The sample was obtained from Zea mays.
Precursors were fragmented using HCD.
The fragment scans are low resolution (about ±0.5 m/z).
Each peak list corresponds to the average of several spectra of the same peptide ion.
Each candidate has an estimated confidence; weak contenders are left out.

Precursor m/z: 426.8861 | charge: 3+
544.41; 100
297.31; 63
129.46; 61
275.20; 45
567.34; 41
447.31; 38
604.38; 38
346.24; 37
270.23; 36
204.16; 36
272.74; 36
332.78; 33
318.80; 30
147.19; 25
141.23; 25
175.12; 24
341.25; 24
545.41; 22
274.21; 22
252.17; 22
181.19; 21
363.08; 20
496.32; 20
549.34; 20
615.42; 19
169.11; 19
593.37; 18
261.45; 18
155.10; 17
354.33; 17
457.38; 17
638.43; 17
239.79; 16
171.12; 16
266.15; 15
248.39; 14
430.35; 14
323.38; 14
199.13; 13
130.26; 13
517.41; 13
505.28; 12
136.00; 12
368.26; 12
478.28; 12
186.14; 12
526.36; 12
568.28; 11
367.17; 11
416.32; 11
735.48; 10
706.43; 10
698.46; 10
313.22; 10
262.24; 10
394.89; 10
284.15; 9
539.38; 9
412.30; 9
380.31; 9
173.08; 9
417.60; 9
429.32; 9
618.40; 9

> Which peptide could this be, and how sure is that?
HKDDAPAPTAAGK
Probability correct: 99%

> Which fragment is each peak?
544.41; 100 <y6>
297.31; 63 <unknown>
129.46; 61 <unknown>
275.20; 45 <y3>
567.34; 41 <b5>
447.31; 38 <y5>
604.38; 38 <unknown>
346.24; 37 <y4>
270.23; 36 <unknown>
204.16; 36 <y2>
272.74; 36 <y6++>
332.78; 33 <b6++>
318.80; 30 <unknown>
147.19; 25 <y1>
141.23; 25 <unknown>
175.12; 24 <unknown>
341.25; 24 <unknown>
545.41; 22 <y6 isotope>
274.21; 22 <unknown>
252.17; 22 <unknown>
181.19; 21 <unknown>
363.08; 20 <unknown>
496.32; 20 <b4>
549.34; 20 <b5-H2O>
615.42; 19 <y7>
169.11; 19 <unknown>
593.37; 18 <unknown>
261.45; 18 <unknown>
155.10; 17 <unknown>
354.33; 17 <unknown>
457.38; 17 <unknown>
638.43; 17 <unknown>
239.79; 16 <unknown>
171.12; 16 <unknown>
266.15; 15 <b2>
248.39; 14 <unknown>
430.35; 14 <unknown>
323.38; 14 <unknown>
199.13; 13 <unknown>
130.26; 13 <unknown>
517.41; 13 <unknown>
505.28; 12 <unknown>
136.00; 12 <unknown>
368.26; 12 <b7++>
478.28; 12 <b4-H2O>
186.14; 12 <unknown>
526.36; 12 <unknown>
568.28; 11 <b5 isotope>
367.17; 11 <unknown>
416.32; 11 <unknown>
735.48; 10 <b7>
706.43; 10 <unknown>
698.46; 10 <unknown>
313.22; 10 <unknown>
262.24; 10 <unknown>
394.89; 10 <unknown>
284.15; 9 <b5++>
539.38; 9 <unknown>
412.30; 9 <unknown>
380.31; 9 <unknown>
173.08; 9 <unknown>
417.60; 9 <unknown>
429.32; 9 <y5-H2O>
618.40; 9 <unknown>

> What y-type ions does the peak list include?
y1, y2, y3, y4, y5, y6 and y7.

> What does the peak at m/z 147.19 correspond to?
What appears at m/z 147.19 is y1, namely the last residue (K), charge 1+.